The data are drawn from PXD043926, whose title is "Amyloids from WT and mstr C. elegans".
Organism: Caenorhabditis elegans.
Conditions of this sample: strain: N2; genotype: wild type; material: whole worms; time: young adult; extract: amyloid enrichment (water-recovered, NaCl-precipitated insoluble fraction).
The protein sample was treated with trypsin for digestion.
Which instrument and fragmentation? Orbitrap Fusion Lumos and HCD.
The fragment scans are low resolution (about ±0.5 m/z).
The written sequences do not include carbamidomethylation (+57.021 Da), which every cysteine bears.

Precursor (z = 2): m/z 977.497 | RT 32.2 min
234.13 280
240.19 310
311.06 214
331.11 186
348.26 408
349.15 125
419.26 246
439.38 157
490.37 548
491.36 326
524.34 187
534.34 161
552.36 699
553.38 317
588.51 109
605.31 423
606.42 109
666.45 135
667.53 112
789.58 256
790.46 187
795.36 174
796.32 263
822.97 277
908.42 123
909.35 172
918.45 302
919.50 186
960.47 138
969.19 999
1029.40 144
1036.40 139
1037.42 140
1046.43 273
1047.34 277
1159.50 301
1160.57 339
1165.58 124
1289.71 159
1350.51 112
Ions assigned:
  552.36 b5
  490.37 y5
  605.31 y6
  348.26 y3
  553.38 b5 iso1
  918.45 y9
  1159.50 y11
  234.13 y2
  1046.43 y10
  789.58 y8
  419.26 y4
  311.06 b3
  524.34 a5
  919.50 y9 iso1
  331.11 y3-NH3
  795.36 b7
  534.34 b5-H2O
  439.38 b4
  1029.40 y10-NH3
  1036.40 b9
  666.45 b6
  1165.58 b10
  908.42 b8
  606.42 y6 iso1
Top candidate: (-17.03)-QAQKINELQEALDAANSK (0.99)
Modified residues: cyclisation to pyroglutamate on the N-terminus; Elemental formula: C82H136N24O31; Calculated mass: 1952.9803 Da; Backbone bonds with an ion: 13 of 17; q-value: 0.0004; Organism: Caenorhabditis elegans; Precursor neutral mass: 1952.979 Da; Residues whose order the peaks leave open: Q1-Q3, A11-L12, S17-K18